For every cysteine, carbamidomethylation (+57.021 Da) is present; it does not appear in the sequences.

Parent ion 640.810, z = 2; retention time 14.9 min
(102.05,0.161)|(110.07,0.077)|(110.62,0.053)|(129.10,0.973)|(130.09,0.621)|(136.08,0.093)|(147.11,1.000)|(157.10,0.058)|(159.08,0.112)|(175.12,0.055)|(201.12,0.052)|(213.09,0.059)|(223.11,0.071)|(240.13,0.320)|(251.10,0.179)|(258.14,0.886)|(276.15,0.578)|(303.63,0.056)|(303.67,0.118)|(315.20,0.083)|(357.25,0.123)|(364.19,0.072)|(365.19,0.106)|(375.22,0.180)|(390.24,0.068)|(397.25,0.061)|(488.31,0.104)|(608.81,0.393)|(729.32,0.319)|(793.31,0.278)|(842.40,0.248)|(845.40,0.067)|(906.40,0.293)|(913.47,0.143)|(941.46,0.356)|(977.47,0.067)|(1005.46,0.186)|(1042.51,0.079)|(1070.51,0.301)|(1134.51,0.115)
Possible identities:
#1 ASSM(ox)REDLVEK 0.99
Mods: oxidation on M4
Backbone bonds with an ion: 5 of 10
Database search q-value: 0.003
Protein's organism: Homo sapiens
Annotation:
(102.05,0.161) immonium E|(110.07,0.077) none|(110.62,0.053) none|(129.10,0.973) y1-H2O|(130.09,0.621) y1-NH3|(136.08,0.093) none|(147.11,1.000) y1|(157.10,0.058) none|(159.08,0.112) b2|(175.12,0.055) none|(201.12,0.052) none|(213.09,0.059) none|(223.11,0.071) none|(240.13,0.320) none|(251.10,0.179) none|(258.14,0.886) y2-H2O|(276.15,0.578) y2|(303.63,0.056) none|(303.67,0.118) none|(315.20,0.083) none|(357.25,0.123) none|(364.19,0.072) none|(365.19,0.106) none|(375.22,0.180) y3|(390.24,0.068) none|(397.25,0.061) none|(488.31,0.104) y4|(608.81,0.393) precursor-CH4SO++|(729.32,0.319) b7-CH4SO|(793.31,0.278) b7|(842.40,0.248) b8-CH4SO|(845.40,0.067) none|(906.40,0.293) b8|(913.47,0.143) none|(941.46,0.356) b9-CH4SO|(977.47,0.067) a9|(1005.46,0.186) b9|(1042.51,0.079) none|(1070.51,0.301) b10-CH4SO|(1134.51,0.115) b10

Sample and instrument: The study's record names Caenorhabditis elegans and Homo sapiens. Enzymatic digestion was performed using trypsin. For these measurements the instrument was Q Exactive HF and fragmentation was done by HCD.